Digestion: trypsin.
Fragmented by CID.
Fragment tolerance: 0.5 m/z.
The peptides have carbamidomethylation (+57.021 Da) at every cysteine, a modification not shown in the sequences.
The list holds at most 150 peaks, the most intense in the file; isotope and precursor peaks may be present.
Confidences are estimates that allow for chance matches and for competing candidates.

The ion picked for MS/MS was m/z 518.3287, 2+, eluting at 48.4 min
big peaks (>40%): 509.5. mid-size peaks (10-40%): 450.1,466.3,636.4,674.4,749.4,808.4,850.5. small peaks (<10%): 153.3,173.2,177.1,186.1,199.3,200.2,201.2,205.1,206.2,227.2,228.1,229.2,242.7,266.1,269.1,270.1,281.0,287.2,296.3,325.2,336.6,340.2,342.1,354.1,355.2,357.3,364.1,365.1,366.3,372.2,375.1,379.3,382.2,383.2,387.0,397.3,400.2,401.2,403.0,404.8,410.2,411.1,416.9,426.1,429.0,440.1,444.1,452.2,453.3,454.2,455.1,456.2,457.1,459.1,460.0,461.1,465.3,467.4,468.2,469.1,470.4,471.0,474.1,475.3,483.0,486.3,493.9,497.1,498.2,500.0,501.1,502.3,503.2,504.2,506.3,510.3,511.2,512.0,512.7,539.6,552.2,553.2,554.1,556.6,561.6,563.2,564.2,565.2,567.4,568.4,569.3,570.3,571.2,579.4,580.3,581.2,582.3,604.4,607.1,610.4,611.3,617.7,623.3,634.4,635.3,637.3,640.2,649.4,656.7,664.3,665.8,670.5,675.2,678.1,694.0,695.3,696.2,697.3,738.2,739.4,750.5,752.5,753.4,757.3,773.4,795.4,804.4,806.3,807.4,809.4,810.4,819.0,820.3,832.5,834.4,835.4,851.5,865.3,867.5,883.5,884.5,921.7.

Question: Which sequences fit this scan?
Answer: ANTIGISLIK[Label:13C(6)] (confidence 0.99)

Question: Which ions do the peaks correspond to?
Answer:
509.5,prec-H2O^2
636.4,y6
466.3,y4
850.5,y8
749.4,y7
382.2,b4-H2O
637.3,y6 13C
400.2,b4
186.1,b2
851.5,y8 13C
750.5,y7 13C
579.4,y5
552.2,b6-H2O
883.5,b9
467.4,y4 13C
570.3,b6
269.1,b3-H2O
640.2,b7-NH3
832.5,y8-H2O
440.1,b5-NH3
401.2,b4 13C
379.3,y3
884.5,b9 13C
580.3,y5 13C
571.2,b6 13C

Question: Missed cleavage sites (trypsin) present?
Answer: No.

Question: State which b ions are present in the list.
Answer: b2, b4, b6 and b9.